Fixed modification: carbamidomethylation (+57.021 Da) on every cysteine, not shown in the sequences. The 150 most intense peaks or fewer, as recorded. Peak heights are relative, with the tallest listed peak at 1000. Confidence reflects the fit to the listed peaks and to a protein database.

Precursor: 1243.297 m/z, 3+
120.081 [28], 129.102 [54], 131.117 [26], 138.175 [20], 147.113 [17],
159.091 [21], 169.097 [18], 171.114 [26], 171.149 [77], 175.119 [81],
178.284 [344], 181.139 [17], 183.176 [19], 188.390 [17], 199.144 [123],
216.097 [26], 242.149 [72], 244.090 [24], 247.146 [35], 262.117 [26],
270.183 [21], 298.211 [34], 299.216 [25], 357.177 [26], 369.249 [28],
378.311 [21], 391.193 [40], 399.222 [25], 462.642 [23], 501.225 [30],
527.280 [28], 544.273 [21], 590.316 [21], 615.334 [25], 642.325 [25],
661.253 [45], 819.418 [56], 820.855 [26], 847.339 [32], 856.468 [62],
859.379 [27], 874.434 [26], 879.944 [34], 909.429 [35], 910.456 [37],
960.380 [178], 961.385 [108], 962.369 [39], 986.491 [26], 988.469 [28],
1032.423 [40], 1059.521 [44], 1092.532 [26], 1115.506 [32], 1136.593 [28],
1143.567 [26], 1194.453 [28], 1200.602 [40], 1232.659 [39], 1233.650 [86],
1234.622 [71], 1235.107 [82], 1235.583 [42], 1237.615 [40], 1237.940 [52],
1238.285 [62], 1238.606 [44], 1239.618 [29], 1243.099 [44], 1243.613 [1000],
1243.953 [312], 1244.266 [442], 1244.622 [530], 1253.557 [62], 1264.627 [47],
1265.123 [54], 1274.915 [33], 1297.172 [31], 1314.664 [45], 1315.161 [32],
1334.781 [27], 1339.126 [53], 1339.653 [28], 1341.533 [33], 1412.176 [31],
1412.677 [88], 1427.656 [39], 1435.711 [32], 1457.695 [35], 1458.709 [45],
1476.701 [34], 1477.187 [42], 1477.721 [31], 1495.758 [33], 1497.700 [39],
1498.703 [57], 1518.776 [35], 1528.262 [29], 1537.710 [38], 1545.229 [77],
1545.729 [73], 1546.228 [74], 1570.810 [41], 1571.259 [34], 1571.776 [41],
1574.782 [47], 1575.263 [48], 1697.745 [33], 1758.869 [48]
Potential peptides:
1) LQSQMSGQQLVEQSNVVLSTLWESHVTQSQVEK: 0.90
Intensity explained: 12%
Cleavages seen: 9 of 32
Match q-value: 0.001
Taxon: Mus musculus
Neutral mass: 3726.869 Da
Order not shown by the fragments: L1-Q2, S3-Q9, L10-V11, E12-Q13, S14-L18, S19-T20, L21-V26, T27-Q28, S29-E32
Interpreted peaks: 147.11 y1, 590.32 y5, 819.42 y7, 1570.81 y13, 1758.87 y15, 879.94 y15++, 1264.63 y22++, 242.15 b2, 988.47 b9, 1200.60 b11, 1457.70 b13, 129.10 y1-H2O, 1518.78 y27-NH3++, 1237.62 precursor-NH3+++, 159.09 imm W, 1237.94 precursor-NH3+++ 13C, 1238.29 precursor-NH3+++ 13C2, 1265.12 y22++ 13C, 1458.71 b13 13C

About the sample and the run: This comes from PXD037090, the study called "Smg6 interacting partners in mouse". The sample was sourced from Mus musculus. Recorded for this sample: material: chromatoid body from testis; genotype: Smg6 germ-cell conditional knockout (Ngn3-Cre); extract: DDX4 immunoprecipitation (chromatoid body isolation). The peptides result from digestion with trypsin. The instrument in this experiment was LTQ Orbitrap Elite; ions were fragmented by HCD.